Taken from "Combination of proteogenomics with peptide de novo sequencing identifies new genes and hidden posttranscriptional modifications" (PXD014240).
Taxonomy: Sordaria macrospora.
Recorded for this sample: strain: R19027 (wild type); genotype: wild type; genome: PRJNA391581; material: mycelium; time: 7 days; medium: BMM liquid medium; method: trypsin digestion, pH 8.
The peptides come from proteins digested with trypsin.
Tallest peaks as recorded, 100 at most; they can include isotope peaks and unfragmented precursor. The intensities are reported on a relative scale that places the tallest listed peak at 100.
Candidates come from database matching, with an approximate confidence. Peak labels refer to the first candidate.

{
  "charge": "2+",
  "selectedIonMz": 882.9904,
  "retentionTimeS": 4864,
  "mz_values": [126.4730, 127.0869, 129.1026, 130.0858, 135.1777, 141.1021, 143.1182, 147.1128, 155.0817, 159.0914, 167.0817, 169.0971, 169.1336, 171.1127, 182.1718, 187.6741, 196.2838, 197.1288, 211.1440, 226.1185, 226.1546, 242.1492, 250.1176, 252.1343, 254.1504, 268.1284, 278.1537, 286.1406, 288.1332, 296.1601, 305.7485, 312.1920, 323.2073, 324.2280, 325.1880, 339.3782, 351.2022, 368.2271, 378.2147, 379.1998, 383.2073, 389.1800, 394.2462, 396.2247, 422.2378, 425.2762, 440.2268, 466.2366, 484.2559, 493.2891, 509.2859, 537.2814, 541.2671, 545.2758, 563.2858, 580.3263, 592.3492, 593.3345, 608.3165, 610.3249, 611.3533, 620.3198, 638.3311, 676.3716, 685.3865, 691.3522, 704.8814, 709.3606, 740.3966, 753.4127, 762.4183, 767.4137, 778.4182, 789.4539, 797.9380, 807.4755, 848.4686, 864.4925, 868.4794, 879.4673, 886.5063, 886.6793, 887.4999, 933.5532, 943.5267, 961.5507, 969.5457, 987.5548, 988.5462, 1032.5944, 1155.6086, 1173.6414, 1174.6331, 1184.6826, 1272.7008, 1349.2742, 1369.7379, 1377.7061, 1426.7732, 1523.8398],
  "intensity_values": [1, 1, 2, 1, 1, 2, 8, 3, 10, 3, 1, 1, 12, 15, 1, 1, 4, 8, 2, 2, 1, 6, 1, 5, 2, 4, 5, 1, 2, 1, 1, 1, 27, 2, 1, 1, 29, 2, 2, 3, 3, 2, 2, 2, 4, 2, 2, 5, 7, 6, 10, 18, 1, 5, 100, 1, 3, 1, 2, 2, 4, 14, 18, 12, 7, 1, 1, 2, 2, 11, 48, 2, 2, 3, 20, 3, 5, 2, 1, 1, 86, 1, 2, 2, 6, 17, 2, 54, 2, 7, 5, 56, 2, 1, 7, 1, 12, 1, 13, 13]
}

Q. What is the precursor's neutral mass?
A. Taking the proton mass 1.00728 off the m/z and then multiplying by 2 gives 1763.966 Da.

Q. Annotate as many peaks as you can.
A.
147.11: y1
278.15: y2
379.20: y3
466.24: y4
563.29: y5
676.37: y6
789.45: y7
886.51: y8
987.55: y9
1173.64: y10
1272.70: y11
1369.74: y12
685.39: y12(2+)
1426.77: y13
1523.84: y14
762.42: y14(2+)
797.94: y15(2+)
171.11: b2
242.15: b3
396.22: b5
592.35: b7
778.42: b8
879.47: b9
129.10: y1-H2O
130.09: y1-NH3
545.28: y5-H2O
969.55: y9-H2O
1155.61: y10-H2O
704.88: y13-H2O(2+)
753.41: y14-H2O(2+)
378.21: b5-H2O
1184.68: b12-H2O
143.12: a2
368.23: a5
127.09: int. PG-CO
141.10: int. AP-CO
155.08: int. PG
169.10: int. AP
169.13: int. PV-CO
197.13: int. PV
211.14: int. PL
226.12: int. APG
252.13: int. PGP
254.15: int. GPV
268.13: int. PST-H2O
286.14: int. PST
288.13: int. WT
312.19: int. TPL
324.23: int. PLI
325.19: int. VAPG
351.20: int. PGPV
383.21: int. PVW
425.28: int. TPLI
440.23: int. GPVW
484.26: int. PVWT
537.28: int. PGPVW
638.33: int. PGPVWT
159.09: imm(W)

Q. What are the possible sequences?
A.
1. AVAPGPVWTPLIPSTMK - 99%